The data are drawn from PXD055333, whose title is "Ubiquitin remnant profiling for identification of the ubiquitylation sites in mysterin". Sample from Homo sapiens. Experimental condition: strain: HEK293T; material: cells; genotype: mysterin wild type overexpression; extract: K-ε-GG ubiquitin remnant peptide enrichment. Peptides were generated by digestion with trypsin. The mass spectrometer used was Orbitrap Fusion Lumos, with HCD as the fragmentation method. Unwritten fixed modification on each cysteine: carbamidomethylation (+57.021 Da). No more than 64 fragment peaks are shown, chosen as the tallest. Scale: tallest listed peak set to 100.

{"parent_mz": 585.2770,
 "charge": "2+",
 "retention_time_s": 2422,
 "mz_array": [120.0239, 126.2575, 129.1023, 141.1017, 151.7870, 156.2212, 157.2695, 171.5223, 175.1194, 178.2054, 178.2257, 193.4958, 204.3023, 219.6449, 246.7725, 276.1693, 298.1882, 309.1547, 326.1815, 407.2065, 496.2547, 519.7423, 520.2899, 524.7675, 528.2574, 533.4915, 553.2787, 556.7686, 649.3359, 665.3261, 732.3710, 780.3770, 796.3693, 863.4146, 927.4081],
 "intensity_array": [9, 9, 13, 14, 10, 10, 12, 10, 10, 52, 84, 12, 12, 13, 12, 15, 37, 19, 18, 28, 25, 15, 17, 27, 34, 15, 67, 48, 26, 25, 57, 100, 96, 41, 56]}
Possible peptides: {"K(+114.04)MM(+15.99)EIMTR": "low, 60%", "K(+114.04)M(+15.99)MEIMTR": "low, 40%"}
These differ only in where the modification sits.
Protein: Small ribosomal subunit protein eS1 (RPS3A, P61247)
Taxon: Homo sapiens
Neutral mass: 1168.539 Da
Marked peaks, taking the likeliest candidate:
| m/z | ion |
|---|---|
| 796.3693 | y6 |
| 553.2787 | p-CH4SO²⁺ |
| 732.3710 | y6-CH4SO |
| 927.4081 | y7 |
| 863.4146 | y7-CH4SO |
| 407.2065 | y3 |
| 649.3359 | y5 |
| 520.2899 | y4 |
| 276.1693 | y2 |
| 175.1194 | y1 |